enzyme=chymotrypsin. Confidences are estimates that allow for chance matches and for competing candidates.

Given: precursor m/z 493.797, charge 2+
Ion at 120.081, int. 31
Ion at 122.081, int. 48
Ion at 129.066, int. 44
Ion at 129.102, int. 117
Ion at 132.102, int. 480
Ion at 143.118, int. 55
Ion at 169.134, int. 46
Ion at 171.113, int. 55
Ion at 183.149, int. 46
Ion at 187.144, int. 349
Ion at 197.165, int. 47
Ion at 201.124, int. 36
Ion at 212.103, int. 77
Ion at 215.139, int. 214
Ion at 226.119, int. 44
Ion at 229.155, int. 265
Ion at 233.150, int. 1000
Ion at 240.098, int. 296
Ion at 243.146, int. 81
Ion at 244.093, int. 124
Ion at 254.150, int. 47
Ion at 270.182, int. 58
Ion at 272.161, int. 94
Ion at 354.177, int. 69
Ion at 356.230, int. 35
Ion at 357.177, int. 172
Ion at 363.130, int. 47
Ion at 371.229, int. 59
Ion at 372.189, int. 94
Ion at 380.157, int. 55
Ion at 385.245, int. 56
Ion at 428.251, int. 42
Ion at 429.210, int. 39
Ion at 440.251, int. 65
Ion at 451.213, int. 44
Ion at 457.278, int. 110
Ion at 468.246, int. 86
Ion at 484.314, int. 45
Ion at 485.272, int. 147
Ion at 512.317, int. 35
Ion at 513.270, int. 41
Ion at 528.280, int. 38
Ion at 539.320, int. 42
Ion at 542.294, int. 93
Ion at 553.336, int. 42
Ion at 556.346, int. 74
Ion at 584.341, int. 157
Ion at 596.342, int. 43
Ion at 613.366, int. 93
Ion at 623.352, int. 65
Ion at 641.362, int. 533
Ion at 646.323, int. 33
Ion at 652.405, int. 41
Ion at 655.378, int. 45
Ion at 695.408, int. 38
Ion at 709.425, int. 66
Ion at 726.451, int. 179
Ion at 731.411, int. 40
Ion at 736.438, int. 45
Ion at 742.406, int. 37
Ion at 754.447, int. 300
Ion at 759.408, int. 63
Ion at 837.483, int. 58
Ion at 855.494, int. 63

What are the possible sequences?
  KNEIVGITI (99%)

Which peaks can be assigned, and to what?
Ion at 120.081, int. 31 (unknown)
Ion at 122.081, int. 48 (unknown)
Ion at 129.066, int. 44 (unknown)
Ion at 129.102, int. 117 (unknown)
Ion at 132.102, int. 480 (y1)
Ion at 143.118, int. 55 (GI-CO internal)
Ion at 169.134, int. 46 (unknown)
Ion at 171.113, int. 55 (GI internal)
Ion at 183.149, int. 46 (unknown)
Ion at 187.144, int. 349 (unknown)
Ion at 197.165, int. 47 (unknown)
Ion at 201.124, int. 36 (unknown)
Ion at 212.103, int. 77 (unknown)
Ion at 215.139, int. 214 (y2-H2O)
Ion at 226.119, int. 44 (b2-NH3)
Ion at 229.155, int. 265 (unknown)
Ion at 233.150, int. 1000 (y2)
Ion at 240.098, int. 296 (unknown)
Ion at 243.146, int. 81 (b2)
Ion at 244.093, int. 124 (NE internal)
Ion at 254.150, int. 47 (GIT-H2O internal)
Ion at 270.182, int. 58 (IVG internal)
Ion at 272.161, int. 94 (GIT internal)
Ion at 354.177, int. 69 (b3-H2O)
Ion at 356.230, int. 35 (unknown)
Ion at 357.177, int. 172 (NEI internal)
Ion at 363.130, int. 47 (unknown)
Ion at 371.229, int. 59 (VGIT internal)
Ion at 372.189, int. 94 (b3)
Ion at 380.157, int. 55 (unknown)
Ion at 385.245, int. 56 (y4-H2O)
Ion at 428.251, int. 42 (b8^2)
Ion at 429.210, int. 39 (unknown)
Ion at 440.251, int. 65 (unknown)
Ion at 451.213, int. 44 (unknown)
Ion at 457.278, int. 110 (a4)
Ion at 468.246, int. 86 (b4-NH3)
Ion at 484.314, int. 45 (y5-H2O)
Ion at 485.272, int. 147 (b4)
Ion at 512.317, int. 35 (unknown)
Ion at 513.270, int. 41 (unknown)
Ion at 528.280, int. 38 (unknown)
Ion at 539.320, int. 42 (unknown)
Ion at 542.294, int. 93 (unknown)
Ion at 553.336, int. 42 (unknown)
Ion at 556.346, int. 74 (a5)
Ion at 584.341, int. 157 (b5)
Ion at 596.342, int. 43 (unknown)
Ion at 613.366, int. 93 (a6)
Ion at 623.352, int. 65 (b6-H2O)
Ion at 641.362, int. 533 (b6)
Ion at 646.323, int. 33 (unknown)
Ion at 652.405, int. 41 (unknown)
Ion at 655.378, int. 45 (unknown)
Ion at 695.408, int. 38 (unknown)
Ion at 709.425, int. 66 (unknown)
Ion at 726.451, int. 179 (a7)
Ion at 731.411, int. 40 (unknown)
Ion at 736.438, int. 45 (b7-H2O)
Ion at 742.406, int. 37 (unknown)
Ion at 754.447, int. 300 (b7)
Ion at 759.408, int. 63 (unknown)
Ion at 837.483, int. 58 (b8-H2O)
Ion at 855.494, int. 63 (b8)

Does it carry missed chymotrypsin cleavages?
Count: 0.

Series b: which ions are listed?
b2, b3, b4, b5, b6, b7 and b8.